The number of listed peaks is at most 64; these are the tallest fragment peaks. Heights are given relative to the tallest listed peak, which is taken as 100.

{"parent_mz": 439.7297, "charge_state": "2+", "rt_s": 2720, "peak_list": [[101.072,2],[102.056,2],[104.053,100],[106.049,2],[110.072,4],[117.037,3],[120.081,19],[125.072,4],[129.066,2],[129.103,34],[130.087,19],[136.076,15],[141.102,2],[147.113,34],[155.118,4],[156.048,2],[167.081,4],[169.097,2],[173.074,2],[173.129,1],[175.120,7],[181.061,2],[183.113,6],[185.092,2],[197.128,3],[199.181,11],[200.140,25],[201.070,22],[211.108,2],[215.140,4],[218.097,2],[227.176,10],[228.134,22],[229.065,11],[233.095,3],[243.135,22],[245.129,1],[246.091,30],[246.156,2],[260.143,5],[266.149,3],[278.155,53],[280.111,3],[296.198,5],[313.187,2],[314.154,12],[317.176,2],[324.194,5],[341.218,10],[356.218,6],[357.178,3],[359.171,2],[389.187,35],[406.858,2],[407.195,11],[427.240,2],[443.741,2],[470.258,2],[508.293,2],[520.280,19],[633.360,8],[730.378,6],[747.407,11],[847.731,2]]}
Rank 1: MNILEMK
Confidence: very high, 99%
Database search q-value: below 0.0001
Source protein: L-ribulose-5-phosphate 4-epimerase (HMPREF9195_01308, A0AA87NSW0)
Protein positions: 1-7
Stretches of unproven order: none
Assignments: 147.113 (y1), 278.155 (y2), 407.195 (y3), 520.280 (y4), 633.360 (y5), 747.407 (y6), 246.091 (b2), 359.171 (b3), 129.103 (y1-H2O), 130.087 (y1-NH3), 260.143 (y2-H2O), 389.187 (y3-H2O), 730.378 (y6-NH3), 229.065 (b2-NH3), 218.097 (a2), 199.181 (int IL-CO), 200.140 (int NI-CO), 215.140 (int LE-CO), 227.176 (int IL), 228.134 (int NI), 243.135 (int LE), 341.218 (int NIL), 356.218 (int ILE), 470.258 (int NILE), 102.056 (imm. E), 104.053 (imm. M)

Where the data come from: Sample conditions: material: cell pellet. Protease: trypsin. Acquisition was done on Q Exactive.